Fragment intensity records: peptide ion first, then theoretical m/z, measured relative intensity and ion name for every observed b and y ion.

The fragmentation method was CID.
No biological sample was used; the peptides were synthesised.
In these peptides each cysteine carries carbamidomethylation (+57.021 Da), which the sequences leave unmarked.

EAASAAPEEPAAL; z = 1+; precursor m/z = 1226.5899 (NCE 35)
<pre>
• 371.229 — 50 y4
• 500.271 — 20 y5
• 501.230 — 50 b6
• 598.283 — 10 b7
• 726.367 — 1000 y7
• 727.326 — 80 b8
• 797.404 — 260 y8
• 856.368 — 370 b9
• 868.441 — 40 y9
• 953.421 — 20 b10
• 955.473 — 70 y10
• 1024.458 — 110 b11
• 1026.510 — 50 y11
• 1095.495 — 390 b12
</pre>

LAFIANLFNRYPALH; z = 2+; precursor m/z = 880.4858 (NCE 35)
<pre>
• 269.161 — 47 y2
• 332.197 — 82 b3
• 340.198 — 24 y3
• 437.251 — 353 y4
• 445.281 — 47 b4
• 516.318 — 35 b5
• 580.832 — 106 b10^2
• 600.314 — 129 y5
• 622.830 — 47 y10^2
• 630.361 — 47 b6
• 658.349 — 129 y11^2
• 662.364 — 47 b11^2
• 710.890 — 47 b12^2
• 714.891 — 153 y12^2
• 743.445 — 71 b7
• 746.409 — 106 b13^2
• 756.415 — 165 y6
• 788.425 — 188 y13^2
• 802.951 — 59 b14^2
• 823.944 — 47 y14^2
• 870.458 — 129 y7
• 890.513 — 24 b8
• 1004.556 — 24 b9
• 1017.526 — 518 y8
• 1130.611 — 165 y9
• 1160.657 — 365 b10
• 1244.653 — 294 y10
• 1315.691 — 259 y11
• 1323.721 — 906 b11
• 1420.774 — 47 b12
• 1428.775 — 35 y12
• 1491.811 — 271 b13
• 1604.895 — 1000 b14
</pre>

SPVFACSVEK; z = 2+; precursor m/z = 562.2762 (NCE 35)
<pre>
• 185.092 — 60 b2
• 276.155 — 30 y2
• 284.160 — 210 b3
• 375.224 — 10 y3
• 420.700 — 20 y7^2
• 431.229 — 190 b4
• 462.256 — 70 y4
• 470.234 — 240 y8^2
• 502.266 — 120 b5
• 518.760 — 240 y9^2
• 622.286 — 270 y5
• 662.297 — 40 b6
• 693.324 — 700 y6
• 749.329 — 10 b7
• 840.392 — 1000 y7
• 848.397 — 30 b8
• 939.460 — 260 y8
• 977.440 — 70 b9
</pre>

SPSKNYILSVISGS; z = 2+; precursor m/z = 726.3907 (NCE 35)
<pre>
• 250.103 — 70 y3
• 363.187 — 230 y4
• 400.219 — 90 b4
• 452.250 — 50 b8^2
• 462.256 — 110 y5
• 495.766 — 60 b9^2
• 514.262 — 50 b5
• 545.301 — 440 b10^2
• 549.288 — 420 y6
• 590.832 — 120 y11^2
• 601.843 — 240 b11^2
• 634.348 — 90 y12^2
• 645.359 — 780 b12^2
• 662.372 — 480 y7
• 673.869 — 590 b13^2
• 677.325 — 390 b6
• 682.875 — 280 y13^2
• 775.456 — 90 y8
• 790.409 — 630 b7
• 903.493 — 1000 b8
• 990.525 — 380 b9
• 1052.562 — 20 y10
• 1089.594 — 890 b10
• 1180.657 — 10 y11
• 1202.678 — 420 b11
• 1267.689 — 10 y12
</pre>

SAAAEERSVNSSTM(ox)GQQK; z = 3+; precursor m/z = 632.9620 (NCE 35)
<pre>
• 230.114 — 77 b3
• 275.171 — 19 y2
• 301.151 — 58 b4
• 354.671 — 38 y6^2
• 358.172 — 19 b7^2
• 398.187 — 38 y7^2
• 401.688 — 19 b8^2
• 430.193 — 38 b5
• 441.703 — 154 y8^2
• 451.222 — 135 b9^2
• 460.251 — 135 y4
• 498.724 — 308 y9^2
• 508.244 — 173 b10^2
• 548.259 — 77 y10^2
• 551.760 — 212 b11^2
• 559.236 — 77 b6
• 591.775 — 77 y11^2
• 595.276 — 115 b12^2
• 607.287 — 173 y5
• 669.825 — 96 y12^2
• 708.334 — 212 y6
• 715.337 — 58 b7
• 719.317 — 77 b14^2
• 734.346 — 269 y13^2
• 747.828 — 38 b15^2
• 795.367 — 115 y7
• 798.868 — 519 y14^2
• 802.369 — 96 b8
• 811.857 — 96 b16^2
• 834.386 — 539 y15^2
• 869.905 — 1000 y16^2
• 875.887 — 192 b17^2
• 882.399 — 115 y8
• 901.437 — 192 b9
• 996.441 — 250 y9
• 1015.480 — 58 b10
• 1102.512 — 38 b11
</pre>

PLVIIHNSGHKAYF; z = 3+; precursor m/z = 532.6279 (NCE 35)
<pre>
• 166.086 — 50 y1
• 211.144 — 130 b2
• 310.213 — 70 b3
• 329.150 — 50 y2
• 337.223 — 40 b6^2
• 394.245 — 40 b7^2
• 400.187 — 20 y3
• 405.201 — 20 y7^2
• 423.297 — 100 b4
• 437.761 — 20 b8^2
• 462.222 — 50 y8^2
• 466.272 — 30 b9^2
• 536.381 — 20 b5
• 587.294 — 130 y10^2
• 598.849 — 30 b11^2
• 634.367 — 80 b12^2
• 643.836 — 160 y11^2
• 665.341 — 30 y5
• 673.440 — 40 b6
• 693.370 — 1000 y12^2
• 715.899 — 110 b13^2
• 722.362 — 40 y6
• 749.912 — 210 y13^2
• 809.394 — 40 y7
• 923.437 — 30 y8
</pre>

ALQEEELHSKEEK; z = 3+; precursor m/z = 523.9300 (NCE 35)
<pre>
• 185.128 — 50 b2
• 276.155 — 30 y2
• 313.187 — 20 b3
• 435.738 — 20 y7^2
• 500.259 — 110 y8^2
• 564.780 — 40 y9^2
• 620.325 — 80 y5
• 629.302 — 190 y10^2
• 647.817 — 80 b11^2
• 693.331 — 1000 y11^2
• 712.339 — 20 b12^2
• 749.873 — 30 y12^2
</pre>

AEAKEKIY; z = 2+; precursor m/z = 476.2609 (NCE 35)
<pre>
• 182.081 — 190 y1
• 201.087 — 160 b2
• 272.124 — 20 b3
• 276.655 — 20 y4^2
• 295.165 — 100 y2
• 340.703 — 20 y5^2
• 376.221 — 1000 y6^2
• 385.724 — 300 b7^2
• 400.219 — 20 b4
• 423.260 — 60 y3
• 440.742 — 50 y7^2
• 529.262 — 60 b5
• 552.303 — 120 y4
• 657.357 — 160 b6
• 680.398 — 70 y5
• 751.435 — 240 y6
• 770.441 — 250 b7
</pre>

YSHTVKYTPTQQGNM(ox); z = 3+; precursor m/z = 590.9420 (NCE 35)
<pre>
• 251.103 — 10 b2
• 280.096 — 30 y2
• 337.118 — 60 y3
• 358.690 — 20 b6^2
• 388.162 — 20 b3
• 440.222 — 30 b7^2
• 465.176 — 90 y4
• 490.745 — 460 b8^2
• 539.272 — 40 b9^2
• 653.825 — 430 b11^2
• 692.332 — 10 y12^2
• 694.282 — 10 y6
• 716.373 — 10 b6
• 717.854 — 640 b12^2
• 746.365 — 210 b13^2
• 760.862 — 20 y13^2
• 791.335 — 100 y7
• 803.386 — 1000 b14^2
• 804.378 — 420 y14^2
• 980.484 — 40 b8
</pre>